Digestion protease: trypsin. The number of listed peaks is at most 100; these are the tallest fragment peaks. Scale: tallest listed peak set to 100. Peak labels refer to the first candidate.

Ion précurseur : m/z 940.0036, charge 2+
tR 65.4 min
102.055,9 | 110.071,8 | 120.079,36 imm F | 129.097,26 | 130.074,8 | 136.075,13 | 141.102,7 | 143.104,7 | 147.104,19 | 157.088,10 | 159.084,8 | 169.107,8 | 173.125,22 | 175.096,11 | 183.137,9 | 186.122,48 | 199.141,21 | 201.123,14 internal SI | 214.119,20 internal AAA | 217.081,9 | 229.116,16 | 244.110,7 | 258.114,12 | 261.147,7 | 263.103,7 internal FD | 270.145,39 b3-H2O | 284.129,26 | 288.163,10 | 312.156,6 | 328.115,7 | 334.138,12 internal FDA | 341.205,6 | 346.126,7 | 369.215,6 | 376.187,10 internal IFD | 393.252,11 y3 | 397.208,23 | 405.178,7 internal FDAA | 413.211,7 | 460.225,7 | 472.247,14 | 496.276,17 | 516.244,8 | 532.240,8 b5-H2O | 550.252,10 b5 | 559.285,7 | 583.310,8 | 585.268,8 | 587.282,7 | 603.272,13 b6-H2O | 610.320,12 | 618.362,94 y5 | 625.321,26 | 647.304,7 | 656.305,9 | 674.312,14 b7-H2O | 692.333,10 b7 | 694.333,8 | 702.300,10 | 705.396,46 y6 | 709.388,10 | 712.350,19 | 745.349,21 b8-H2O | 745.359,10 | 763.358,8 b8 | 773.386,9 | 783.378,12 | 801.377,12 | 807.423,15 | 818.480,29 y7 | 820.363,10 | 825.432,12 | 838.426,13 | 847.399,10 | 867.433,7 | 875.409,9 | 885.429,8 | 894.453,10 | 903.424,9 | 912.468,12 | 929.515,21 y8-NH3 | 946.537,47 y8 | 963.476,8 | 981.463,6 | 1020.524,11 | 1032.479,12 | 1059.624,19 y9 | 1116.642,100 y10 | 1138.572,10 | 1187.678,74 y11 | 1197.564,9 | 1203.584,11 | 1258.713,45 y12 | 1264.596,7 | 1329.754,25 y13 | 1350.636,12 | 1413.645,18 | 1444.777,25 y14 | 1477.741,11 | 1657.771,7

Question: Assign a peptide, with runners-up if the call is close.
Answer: SSIFDAAAGIQLSPQFVK
Assignment confidence: 0.99
Other contenders: none found